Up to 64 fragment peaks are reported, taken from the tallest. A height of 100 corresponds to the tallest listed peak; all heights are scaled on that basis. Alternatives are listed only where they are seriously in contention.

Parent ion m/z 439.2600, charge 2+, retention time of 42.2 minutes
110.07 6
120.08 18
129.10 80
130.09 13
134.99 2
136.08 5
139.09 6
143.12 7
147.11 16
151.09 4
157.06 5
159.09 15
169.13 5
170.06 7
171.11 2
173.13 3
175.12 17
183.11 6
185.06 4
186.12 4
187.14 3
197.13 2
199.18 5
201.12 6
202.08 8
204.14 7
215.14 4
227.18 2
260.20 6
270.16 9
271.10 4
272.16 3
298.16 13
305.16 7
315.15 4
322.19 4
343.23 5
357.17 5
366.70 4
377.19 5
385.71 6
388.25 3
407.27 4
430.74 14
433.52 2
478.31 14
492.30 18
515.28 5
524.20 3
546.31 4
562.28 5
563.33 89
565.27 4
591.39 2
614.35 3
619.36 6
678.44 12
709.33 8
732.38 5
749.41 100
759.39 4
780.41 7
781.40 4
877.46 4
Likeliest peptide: KWAGIFR
Conf.: 0.90
Theoretical neutral mass: 876.4970 Da; Error: +9.6 ppm; Share of listed intensity explained: 49%; Protein: Exocyst complex component 6B (EXOC6B, Q9Y2D4)
Fragment ions: immonium F = 120.08, internal GI-CO = 143.12, immonium W = 159.09, internal GI = 171.11, y1 = 175.12, b2-NH3 = 298.16, y2-NH3 = 305.16, internal WAG = 315.15, y2 = 322.19, y6-NH3++ = 366.70, precursor-NH3++ = 430.74, y4 = 492.30, y5-NH3 = 546.31, y5 = 563.33, y6-NH3 = 732.38, y6 = 749.41

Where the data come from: Taxonomy: Homo sapiens. The enzyme used for digestion was trypsin. Fragment ions were generated by HCD.